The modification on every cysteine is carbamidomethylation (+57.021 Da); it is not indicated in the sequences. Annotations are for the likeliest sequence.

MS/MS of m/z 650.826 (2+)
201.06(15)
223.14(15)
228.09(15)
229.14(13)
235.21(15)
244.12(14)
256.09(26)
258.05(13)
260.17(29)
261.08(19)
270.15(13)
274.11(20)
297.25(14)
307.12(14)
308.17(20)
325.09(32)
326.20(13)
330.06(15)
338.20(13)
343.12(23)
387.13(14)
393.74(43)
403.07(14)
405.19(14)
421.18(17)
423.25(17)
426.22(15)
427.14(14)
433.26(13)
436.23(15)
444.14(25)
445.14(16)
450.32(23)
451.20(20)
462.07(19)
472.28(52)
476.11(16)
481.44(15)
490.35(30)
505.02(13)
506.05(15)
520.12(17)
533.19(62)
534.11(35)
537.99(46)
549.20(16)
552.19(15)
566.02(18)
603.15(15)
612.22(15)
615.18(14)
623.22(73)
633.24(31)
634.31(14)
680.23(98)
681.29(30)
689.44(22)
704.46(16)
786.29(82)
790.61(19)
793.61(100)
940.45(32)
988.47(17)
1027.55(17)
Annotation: 260.17 [y2 +IK]; 476.11 [y4 +SE]; 533.19 [y5 +G]; 680.23 [y6 +F]; 793.61 [y7 +L]; 940.45 [y8 +F]; 1027.55 [y9 +S]; 274.11 [b3 +EGS]; 256.09 [b3-H2O]; 343.12 [b4-H2O]; 603.15 [b6-H2O]; 681.29 [y6 isotope]
Suggested sequence: EGSSFLFGSEIK, confident
Elemental formula: C59H89N13O20
Intensity explained: 30%
Bonds covered: 7 of 11
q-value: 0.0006
Source protein: Asparagine synthetase [glutamine-hydrolyzing] 3 (asnO, O05272)
Residues: 154-165
Organism: Bacillus subtilis
Order not shown by the fragments: E1-S3, S9-E10, I11-K12

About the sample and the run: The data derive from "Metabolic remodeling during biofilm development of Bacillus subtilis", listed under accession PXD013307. The sample is from Bacillus subtilis subsp. subtilis NCIB 3610 = ATCC 6051 = DSM 10. Sample conditions: strain: NCIB 3610; material: pellicle biofilm cells; time: 28 h. Proteins were proteolysed with trypsin. Fragmentation method: HCD. The fragment scans are low resolution (about ±0.5 m/z).